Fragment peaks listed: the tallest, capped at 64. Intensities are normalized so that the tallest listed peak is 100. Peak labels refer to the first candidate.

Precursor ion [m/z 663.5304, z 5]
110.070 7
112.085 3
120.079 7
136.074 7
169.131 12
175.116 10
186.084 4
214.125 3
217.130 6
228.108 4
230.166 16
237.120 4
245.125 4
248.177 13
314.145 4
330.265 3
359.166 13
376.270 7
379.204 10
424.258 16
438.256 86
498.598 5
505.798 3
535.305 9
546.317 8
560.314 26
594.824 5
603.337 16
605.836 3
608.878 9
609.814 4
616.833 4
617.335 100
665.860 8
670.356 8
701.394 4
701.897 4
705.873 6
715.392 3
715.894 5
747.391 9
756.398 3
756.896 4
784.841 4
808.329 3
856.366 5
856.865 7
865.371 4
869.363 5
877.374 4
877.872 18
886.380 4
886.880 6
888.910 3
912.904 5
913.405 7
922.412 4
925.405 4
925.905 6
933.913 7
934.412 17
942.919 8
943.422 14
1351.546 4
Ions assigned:
m/z 175.12: y(1)
m/z 379.20: y(3)
m/z 535.31: y(4)
m/z 886.38: y(14)²⁺
m/z 942.92: y(15)²⁺
m/z 438.26: b(4)²⁺
m/z 560.31: b(6)²⁺
m/z 617.34: b(7)²⁺
m/z 665.86: b(8)²⁺
m/z 715.39: b(9)²⁺
m/z 784.84: y(12)-NH3²⁺
m/z 877.37: y(14)-H2O²⁺
m/z 877.87: y(14)-NH3²⁺
m/z 933.91: y(15)-H2O²⁺
m/z 934.41: y(15)-NH3²⁺
m/z 214.13: int(RG)
m/z 217.13: int(PF-CO)
m/z 245.13: int(PF)
m/z 359.17: int(PFN)
m/z 112.09: Imm-R-NH3
m/z 120.08: Imm-F
m/z 136.07: Imm-Y
m/z 230.17: cleaved tag
m/z 715.89: b(9)²⁺ 13C
m/z 886.88: y(14)²⁺ 13C
m/z 943.42: y(15)²⁺ 13C
ID: [+229.1629]-AGC[+57.0215]K[+229.1629]PFNPVLGETYEC[+57.0215]ERPDRGFR (very likely)
Precursor mass error: -11.5 ppm; Bond coverage: 9 of 23; Protein: Oxysterol-binding protein (Osbpl7, A2A716); Residues whose order the peaks leave open: A1-K4, P5-F6, G11-D20, G22-F23

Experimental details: The sample was obtained from Mus musculus. Recorded for this sample: run type: fraction series; material: striatum; mixed conditions: vehicle + L-dopa and sitagliptin + L-dopa; fraction: fraction 09. The digesting enzyme was trypsin. How were the spectra acquired? On Orbitrap Exploris 240, using HCD.